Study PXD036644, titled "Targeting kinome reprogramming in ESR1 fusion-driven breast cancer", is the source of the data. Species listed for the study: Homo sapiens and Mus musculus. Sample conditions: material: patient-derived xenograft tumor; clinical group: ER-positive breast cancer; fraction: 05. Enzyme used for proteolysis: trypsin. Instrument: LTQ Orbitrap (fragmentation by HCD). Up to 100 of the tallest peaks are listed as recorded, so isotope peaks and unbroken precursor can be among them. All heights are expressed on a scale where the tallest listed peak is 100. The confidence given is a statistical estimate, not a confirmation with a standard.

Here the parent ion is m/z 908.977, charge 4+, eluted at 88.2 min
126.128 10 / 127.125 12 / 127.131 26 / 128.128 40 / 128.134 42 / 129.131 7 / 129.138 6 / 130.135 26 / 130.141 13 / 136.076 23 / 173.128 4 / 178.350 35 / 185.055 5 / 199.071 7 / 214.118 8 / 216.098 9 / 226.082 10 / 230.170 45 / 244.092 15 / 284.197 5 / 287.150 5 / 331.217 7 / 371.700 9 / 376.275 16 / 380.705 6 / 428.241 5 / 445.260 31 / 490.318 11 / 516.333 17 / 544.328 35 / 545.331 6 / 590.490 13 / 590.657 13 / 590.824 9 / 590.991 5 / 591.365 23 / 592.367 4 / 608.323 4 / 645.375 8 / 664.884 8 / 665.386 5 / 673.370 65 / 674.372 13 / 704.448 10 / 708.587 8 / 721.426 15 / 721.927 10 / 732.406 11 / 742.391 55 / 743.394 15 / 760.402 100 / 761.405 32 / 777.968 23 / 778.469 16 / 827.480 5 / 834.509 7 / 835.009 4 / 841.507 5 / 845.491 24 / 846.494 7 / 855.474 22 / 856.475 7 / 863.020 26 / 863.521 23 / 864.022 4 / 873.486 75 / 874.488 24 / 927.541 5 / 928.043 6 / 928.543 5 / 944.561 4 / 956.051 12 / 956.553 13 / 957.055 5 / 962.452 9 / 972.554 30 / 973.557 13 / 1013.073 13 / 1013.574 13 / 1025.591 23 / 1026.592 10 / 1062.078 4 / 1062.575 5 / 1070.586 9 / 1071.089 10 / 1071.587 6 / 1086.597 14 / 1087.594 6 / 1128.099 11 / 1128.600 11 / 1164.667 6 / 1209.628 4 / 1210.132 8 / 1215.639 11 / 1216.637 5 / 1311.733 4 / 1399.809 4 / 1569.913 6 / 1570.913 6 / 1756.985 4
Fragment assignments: 376.275: y1 +K[+229.1629], 490.318: y2 +N, 591.365: y3 +T, 704.448: y4 +L, 841.507: y5 +H, 1025.591: y7 +PS, 664.884: y9++ +FR, 721.426: y10++ +L, 777.968: y11++ +I, 834.509: y12++ +I, 863.020: y13++ +G, 927.541: y14++ +E, 956.051: y15++ +G, 1013.073: y16++ +N, 1070.586: y17++ +D, 1128.099: y18++ +D, 1209.628: y19++ +Y, 331.217: b1 +[+229.1629]-T, 445.260: b2 +N, 544.328: b3 +V, 673.370: b4 +E, 760.402: b5 +S, 873.486: b6 +L, 972.554: b7 +V, 1086.597: b8 +N, 1215.639: b9 +E, 1164.667: y8-NH3, 1311.733: y9-NH3, 1062.078: y17-NH3++, 742.391: b5-H2O, 855.474: b6-H2O, 516.333: a3, 645.375: a4, 732.406: a5, 845.491: a6, 944.561: a7, 214.118: internal-NV, 216.098: internal-TN, 226.082: internal-NE-H2O, 244.092: internal-NE, 284.197: internal-GII, 136.076: immonium Y, 230.170: cleaved tag, 126.128: reporter ion, 127.125: reporter ion, 127.131: reporter ion, 128.128: reporter ion, 128.134: reporter ion, 129.131: reporter ion, 129.138: reporter ion, 130.135: reporter ion, 130.141: reporter ion, 545.331: b3 isotope, 592.367: y3 isotope, 665.386: y9++ isotope, 674.372: b4 isotope, 721.927: y10++ isotope, 743.394: b5-H2O isotope, 761.405: b5 isotope, 778.469: y11++ isotope, 835.009: y12++ isotope, 846.494: a6 isotope, 856.475: b6-H2O isotope, 863.521: y13++ isotope, 864.022: y13++ 2nd isotope, 874.488: b6 isotope, 928.043: y14++ isotope, 928.543: y14++ 2nd isotope, 956.553: y15++ isotope, 957.055: y15++ 2nd isotope, 973.557: b7 isotope, 1013.574: y16++ isotope, 1026.592: y7 isotope, 1062.575: y17-NH3++ isotope, 1071.089: y17++ isotope, 1071.587: y17++ 2nd isotope, 1087.594: b8 isotope, 1128.600: y18++ isotope, 1210.132: y19++ isotope, 1216.637: b9 isotope
Plausible peptides:
#1 [+229.1629]-TNVESLVNEYDDNGEGIILFRPSHLTNK[+229.1629] [0.99]
Theoretical neutral mass: 3631.8888 Da
Explained intensity: 89%
Protein match: Protein disulfide-isomerase A3 (PDIA3, P30101)
Position in protein: 187-214
Species: Homo sapiens
Observed mass: 3631.879 Da